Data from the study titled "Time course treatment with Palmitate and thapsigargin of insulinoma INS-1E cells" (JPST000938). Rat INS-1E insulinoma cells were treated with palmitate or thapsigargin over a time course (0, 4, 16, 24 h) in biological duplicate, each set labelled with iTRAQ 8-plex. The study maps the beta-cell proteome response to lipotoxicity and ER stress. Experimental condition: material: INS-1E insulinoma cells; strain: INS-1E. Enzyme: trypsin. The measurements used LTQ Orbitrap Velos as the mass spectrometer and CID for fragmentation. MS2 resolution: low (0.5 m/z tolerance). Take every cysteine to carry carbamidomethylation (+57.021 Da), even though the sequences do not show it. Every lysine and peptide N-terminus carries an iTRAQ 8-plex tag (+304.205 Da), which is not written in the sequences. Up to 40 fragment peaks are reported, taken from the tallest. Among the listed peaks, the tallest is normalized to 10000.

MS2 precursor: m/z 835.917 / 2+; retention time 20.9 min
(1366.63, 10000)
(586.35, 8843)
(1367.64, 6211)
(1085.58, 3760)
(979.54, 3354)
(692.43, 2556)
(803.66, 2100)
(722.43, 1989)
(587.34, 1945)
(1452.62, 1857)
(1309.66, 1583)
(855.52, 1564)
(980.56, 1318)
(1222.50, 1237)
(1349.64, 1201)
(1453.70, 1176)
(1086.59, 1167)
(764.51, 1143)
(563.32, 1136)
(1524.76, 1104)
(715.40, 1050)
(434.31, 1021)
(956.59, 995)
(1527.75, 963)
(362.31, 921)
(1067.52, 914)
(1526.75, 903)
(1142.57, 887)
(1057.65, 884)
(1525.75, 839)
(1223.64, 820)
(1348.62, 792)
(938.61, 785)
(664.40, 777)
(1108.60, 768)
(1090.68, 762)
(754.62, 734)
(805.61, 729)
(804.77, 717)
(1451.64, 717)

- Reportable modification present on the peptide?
  None.

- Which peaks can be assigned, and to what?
  586.35 y6; 715.40 y7 +E; 979.54 y9 +YT; 1108.60 y10 +E; 1222.50 y11 +N; 1309.66 y12 +S; 362.31 b1 +G; 563.32 b3 +SN; 692.43 b4 +E; 855.52 b5 +Y; 956.59 b6 +T; 1085.58 b7 +E; 1142.57 b8 +G; 1090.68 y10-H2O; 938.61 b6-H2O; 1067.52 b7-H2O; 664.40 a4; 587.34 y6+i; 980.56 y9+i; 1086.59 b7+i; 1223.64 y11+i

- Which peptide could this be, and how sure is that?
  GSNEYTEGPSVAR
Confidence in the match: 99%

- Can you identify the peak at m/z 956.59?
  m/z 956.59 is due to b6, that is, the first 6 residues (GSNEYT), charge 1+.

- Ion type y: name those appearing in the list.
  y6, y7, y9, y10, y11 and y12.